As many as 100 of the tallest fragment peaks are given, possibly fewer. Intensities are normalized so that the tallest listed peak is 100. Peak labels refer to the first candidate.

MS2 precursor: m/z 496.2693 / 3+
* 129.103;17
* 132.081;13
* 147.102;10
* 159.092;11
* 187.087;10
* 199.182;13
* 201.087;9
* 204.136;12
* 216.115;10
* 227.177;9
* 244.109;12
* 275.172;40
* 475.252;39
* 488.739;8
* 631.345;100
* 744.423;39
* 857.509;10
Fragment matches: y(2) +GK = 204.136 | y(3) +A = 275.172 | y(5) +AE = 475.252 | y(7) +GV = 631.345 | y(8) +I = 744.423 | y(9) +I = 857.509 | b(2) +GW = 244.109 | y(1)-H2O = 129.103 | a(2) = 216.115 | internal II-CO = 199.182 | internal AE = 201.087 | internal II = 227.177 | imm(W) = 159.092
Proposed sequence: GWGESIIIGVAEAGK - 99%
Mass error: +2.2 ppm; Backbone bonds with an ion: 7 of 14; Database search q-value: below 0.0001; Source protein: S-(hydroxymethyl)glutathione dehydrogenase (BruAb1_0127, Q57FP2); Protein's organism: Brucella abortus; Precursor neutral mass: 1485.786 Da; Order not fixed by the main ion series: G1-W2, G3-I6, G9-V10, A11-E12, G14-K15

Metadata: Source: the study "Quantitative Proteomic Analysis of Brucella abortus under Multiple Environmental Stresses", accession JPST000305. This sample is of Brucella abortus origin. Conditions of this sample: strain: 104-M; material: cells. Proteins were digested with trypsin. Source instrument: Q Exactive.